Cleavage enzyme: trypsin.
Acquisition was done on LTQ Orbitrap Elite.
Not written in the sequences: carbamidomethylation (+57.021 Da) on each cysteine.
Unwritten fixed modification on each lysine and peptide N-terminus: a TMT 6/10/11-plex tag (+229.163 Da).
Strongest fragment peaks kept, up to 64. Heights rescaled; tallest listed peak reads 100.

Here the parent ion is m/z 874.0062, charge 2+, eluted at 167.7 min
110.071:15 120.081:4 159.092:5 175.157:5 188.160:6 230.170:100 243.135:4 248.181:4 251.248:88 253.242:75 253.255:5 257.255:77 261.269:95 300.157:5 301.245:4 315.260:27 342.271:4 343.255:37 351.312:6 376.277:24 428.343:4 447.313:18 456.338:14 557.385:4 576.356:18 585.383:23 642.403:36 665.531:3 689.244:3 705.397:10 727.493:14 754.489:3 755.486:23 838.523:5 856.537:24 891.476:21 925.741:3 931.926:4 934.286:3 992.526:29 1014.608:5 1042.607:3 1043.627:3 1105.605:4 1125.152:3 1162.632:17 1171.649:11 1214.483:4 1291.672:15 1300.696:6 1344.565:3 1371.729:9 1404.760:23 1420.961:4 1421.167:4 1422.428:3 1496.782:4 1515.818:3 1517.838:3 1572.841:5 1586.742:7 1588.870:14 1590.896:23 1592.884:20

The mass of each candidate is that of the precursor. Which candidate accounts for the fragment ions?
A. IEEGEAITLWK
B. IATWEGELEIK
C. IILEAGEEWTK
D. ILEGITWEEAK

D, peptide ILEGITWEEAK.

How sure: secure, 99%
Labelled peaks:
- 376.277: y1 +K
- 447.313: y2 +A
- 576.356: y3 +E
- 705.397: y4 +E
- 891.476: y5 +W
- 992.526: y6 +T
- 1105.605: y7 +I
- 1162.632: y8 +G
- 1291.672: y9 +E
- 1404.760: y10 +L
- 343.255: b1 +I
- 456.338: b2 +L
- 585.383: b3 +E
- 642.403: b4 +G
- 755.486: b5 +I
- 856.537: b6 +T
- 1042.607: b7 +W
- 1171.649: b8 +E
- 1300.696: b9 +E
- 1371.729: b10 +A
- 838.523: b6-H2O
- 315.260: a1
- 428.343: a2
- 557.385: a3
- 727.493: a5
- 300.157: internal-LEG
- 159.092: imm(W)
- 230.170: tag ion